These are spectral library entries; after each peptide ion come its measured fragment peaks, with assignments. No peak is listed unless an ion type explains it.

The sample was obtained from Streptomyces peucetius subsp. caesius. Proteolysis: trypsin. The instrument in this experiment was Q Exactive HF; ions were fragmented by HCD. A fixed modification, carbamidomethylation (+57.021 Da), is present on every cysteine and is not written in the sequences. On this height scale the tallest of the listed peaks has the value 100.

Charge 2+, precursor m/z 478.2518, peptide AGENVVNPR
-----
peak 70.066 / 18 = Imm-P
peak 72.081 / 36 = Imm-V
peak 84.045 / 12 = Imm-E-H2O
peak 87.056 / 6 = Imm-N
peak 101.071 / 11 = a2
peak 102.055 / 34 = Imm-E
peak 112.087 / 4 = Imm-R-NH3
peak 129.066 / 25 = b2
peak 158.093 / 3 = y1-NH3
peak 159.077 / 10 = int(GE-CO)
peak 175.119 / 22 = y1
peak 186.124 / 11 = int(NV-CO)
peak 187.072 / 15 = int(GE)
peak 214.118 / 8 = int(NV)
peak 244.092 / 9 = int(EN)
peak 255.145 / 12 = y2-NH3
peak 258.109 / 8 = b3
peak 272.171 / 32 = y2
peak 301.115 / 9 = int(GEN)
peak 355.122 / 7 = b4-NH3
peak 369.188 / 7 = y3-NH3
peak 372.149 / 9 = b4
peak 386.215 / 32 = y3
peak 443.225 / 6 = a5
peak 471.220 / 5 = b5
peak 485.284 / 100 = y4
peak 584.351 / 24 = y5
peak 698.393 / 30 = y6
-----
Conf.: 99%

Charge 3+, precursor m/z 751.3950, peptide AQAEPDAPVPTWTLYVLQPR
-----
peak 159.092 / 40 = Imm-W
peak 175.119 / 68 = y1
peak 183.077 / 26 = b2-NH3
peak 200.103 / 68 = b2
peak 255.145 / 19 = y2-NH3
peak 271.141 / 36 = b3
peak 272.172 / 56 = y2
peak 284.124 / 39 = int(PDA)
peak 400.178 / 24 = b4
peak 400.233 / 31 = y3
peak 480.245 / 30 = int(PDAPV)
peak 513.317 / 48 = y4
peak 612.384 / 48 = y5
peak 683.302 / 21 = b7
peak 775.446 / 100 = y6
peak 879.417 / 20 = b9
peak 888.534 / 40 = y7
peak 989.589 / 18 = y8
peak 1060.497 / 33 = b11-NH3
peak 1175.649 / 18 = y9
peak 1373.757 / 38 = y11
-----
Conf.: 99%

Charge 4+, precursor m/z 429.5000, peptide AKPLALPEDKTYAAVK
-----
peak 129.102 / 100 = y1-H2O
peak 130.086 / 53 = y1-NH3
peak 136.076 / 22 = Imm-Y
peak 147.113 / 59 = y1
peak 197.129 / 19 = b4-NH3^2
peak 242.150 / 16 = int(AAV)
peak 246.181 / 30 = y2
peak 282.182 / 68 = int(PLA)
peak 317.219 / 13 = y3
peak 342.130 / 19 = int(PED)
peak 388.256 / 20 = y4
peak 395.268 / 13 = int(PLAL)
peak 410.278 / 25 = b4
peak 464.290 / 34 = b5-NH3
peak 470.225 / 11 = int(PEDK)
peak 481.314 / 41 = b5
peak 503.762 / 11 = y9-H2O^2
peak 551.321 / 14 = y5
peak 561.296 / 35 = y10^2
peak 652.365 / 15 = y6
peak 895.485 / 25 = y8
-----
Conf.: 99%

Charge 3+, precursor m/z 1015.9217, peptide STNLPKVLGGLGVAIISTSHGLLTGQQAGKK
-----
peak 226.155 / 93 = int(PK)
peak 228.134 / 17 = int(NL)
peak 275.135 / 17 = a3
peak 285.120 / 36 = b3-H2O
peak 303.131 / 88 = b3
peak 325.224 / 24 = int(PKV)
peak 332.229 / 24 = y3
peak 388.222 / 32 = a4
peak 403.266 / 27 = y4
peak 416.215 / 47 = b4
peak 438.311 / 35 = int(LPKV)
peak 569.339 / 36 = b12^2
peak 618.867 / 24 = b13^2
peak 619.365 / 32 = y12^2
peak 654.391 / 44 = b14^2
peak 716.412 / 33 = y7
peak 740.432 / 31 = b7
peak 813.450 / 15 = y16^2
peak 817.454 / 45 = y8
peak 853.518 / 29 = b8
peak 930.540 / 41 = y9
peak 983.547 / 17 = y20^2
peak 1010.254 / 38 = prec-NH3^3
peak 1043.614 / 18 = y10
peak 1080.633 / 18 = b11
peak 1097.120 / 51 = y23^2
peak 1100.642 / 94 = y11
peak 1137.663 / 32 = b12
peak 1153.669 / 61 = y24^2
peak 1203.206 / 28 = y25^2
peak 1237.708 / 52 = y12
peak 1306.773 / 21 = y27-H2O^2
peak 1307.765 / 40 = b14
peak 1315.775 / 100 = y27^2
peak 1324.741 / 29 = y13
peak 1425.776 / 23 = y14
peak 1512.818 / 67 = y15
peak 1625.889 / 35 = y16
peak 1738.966 / 17 = y17
peak 1810.002 / 19 = y18
-----
Conf.: 99%